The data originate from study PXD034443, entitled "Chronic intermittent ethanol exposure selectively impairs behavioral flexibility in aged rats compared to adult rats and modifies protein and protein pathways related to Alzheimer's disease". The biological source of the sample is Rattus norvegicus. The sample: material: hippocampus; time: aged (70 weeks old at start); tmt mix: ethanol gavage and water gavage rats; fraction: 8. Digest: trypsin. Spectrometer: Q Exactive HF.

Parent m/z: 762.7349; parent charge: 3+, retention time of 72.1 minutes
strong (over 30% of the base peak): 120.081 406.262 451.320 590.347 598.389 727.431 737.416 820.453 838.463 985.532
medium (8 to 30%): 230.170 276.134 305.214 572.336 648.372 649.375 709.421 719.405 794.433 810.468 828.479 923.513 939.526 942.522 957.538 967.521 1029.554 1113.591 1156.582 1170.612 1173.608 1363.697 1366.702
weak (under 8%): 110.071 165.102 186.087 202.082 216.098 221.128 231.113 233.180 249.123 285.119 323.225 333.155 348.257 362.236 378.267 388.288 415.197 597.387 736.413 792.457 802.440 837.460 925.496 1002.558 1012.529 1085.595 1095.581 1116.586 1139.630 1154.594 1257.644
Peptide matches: {"[TMTpro]-TPSFTFQGSSNTEFK[TMTpro]": "high"}
Monoisotopic mass: 2285.1825 Da; Precursor error: +0.2 ppm; Matched intensity: 84%; Bonds covered: 13 of 14; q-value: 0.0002; From protein: E3 SUMO-protein ligase RanBP2 (Ranbp2, A0A8I5YC36); Species: Rattus norvegicus; Residues the ladder does not order: P2-S3
Peak labels: 120.08: Imm-F; 186.09: internal QG; 202.08: internal SN; 216.10: internal NT; 221.13: internal FT-CO; 231.11: internal FT-H2O; 249.12: internal FT; 276.13: internal FQ; 305.21: intact tag; 333.16: internal FQG; 378.27: a1; 406.26: b1; 451.32: y1; 572.34: b3-H2O; 590.35: b3; 598.39: y2; 709.42: y3-H2O; 719.41: b4-H2O; 727.43: y3; 737.42: b4; 810.47: y4-H2O; 820.45: b5-H2O; 828.48: y4; 838.46: b5; 925.50: y5-NH3; 942.52: y5; 957.54: a6; 967.52: b6-H2O; 985.53: b6; 1012.53: y6-NH3; 1029.55: y6; 1085.60: a7; 1095.58: b7-H2O; 1113.59: b7; 1116.59: y7; 1156.58: y8-NH3; 1170.61: b8; 1173.61: y8; 1257.64: b9